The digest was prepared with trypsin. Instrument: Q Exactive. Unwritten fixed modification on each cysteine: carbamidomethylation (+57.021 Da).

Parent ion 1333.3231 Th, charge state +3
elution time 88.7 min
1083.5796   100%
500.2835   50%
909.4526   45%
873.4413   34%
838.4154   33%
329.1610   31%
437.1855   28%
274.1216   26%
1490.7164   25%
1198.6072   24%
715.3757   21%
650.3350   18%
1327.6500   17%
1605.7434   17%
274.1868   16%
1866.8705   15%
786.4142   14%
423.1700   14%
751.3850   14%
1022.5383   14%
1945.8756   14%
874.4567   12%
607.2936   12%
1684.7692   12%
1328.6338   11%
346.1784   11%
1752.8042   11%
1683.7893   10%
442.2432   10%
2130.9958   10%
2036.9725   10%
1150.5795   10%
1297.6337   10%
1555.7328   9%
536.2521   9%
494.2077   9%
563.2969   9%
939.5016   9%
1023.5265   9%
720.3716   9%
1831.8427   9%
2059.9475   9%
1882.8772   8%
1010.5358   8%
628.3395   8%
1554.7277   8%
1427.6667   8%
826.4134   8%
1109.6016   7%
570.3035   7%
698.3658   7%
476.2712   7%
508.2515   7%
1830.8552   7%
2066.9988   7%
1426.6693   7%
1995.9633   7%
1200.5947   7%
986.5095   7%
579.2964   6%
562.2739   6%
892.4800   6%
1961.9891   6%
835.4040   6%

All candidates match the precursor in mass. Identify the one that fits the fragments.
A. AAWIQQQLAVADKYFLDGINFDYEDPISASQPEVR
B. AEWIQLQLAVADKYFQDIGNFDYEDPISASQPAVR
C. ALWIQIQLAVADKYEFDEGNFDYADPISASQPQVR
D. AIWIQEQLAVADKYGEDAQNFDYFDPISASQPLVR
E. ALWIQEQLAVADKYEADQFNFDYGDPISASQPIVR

The answer is A. Per candidate, the matched b and y ions number 24 for A, 1 for B, 1 for C, 1 for D and 1 for E.

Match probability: 99%
Annotation: y2 at 274.1868, b3 at 329.1610, b4 at 442.2432, y4 at 500.2835, b5 at 570.3035, y5 at 628.3395, b6 at 698.3658, y6 at 715.3757, y7 at 786.4142, b7 at 826.4134, y8 at 873.4413, b8 at 939.5016, y9 at 986.5095, b9 at 1010.5358, y10 at 1083.5796, b10 at 1109.6016, y11 at 1198.6072, y12 at 1327.6500, y13 at 1490.7164, b27-NH3²⁺ at 1554.7277, y14 at 1605.7434, y15 at 1752.8042, y16 at 1866.8705, b17 at 1961.9891, y18 at 2036.9725
Apparently also in the isolation window: LCYVALDFEQEM(ox)QIASTSSSLEK, charge 2, m/z 1333.12; its peaks: b2 at 274.1216, b3 at 437.1855, y4 at 476.2712, b4 at 536.2521, b5 at 607.2936, y6 at 650.3350, b6 at 720.3716, y7 at 751.3850, b7 at 835.4040, y8 at 838.4154, y9 at 909.4526, y10 at 1022.5383, y12 at 1297.6337, y13 at 1426.6693, y17 at 1945.8756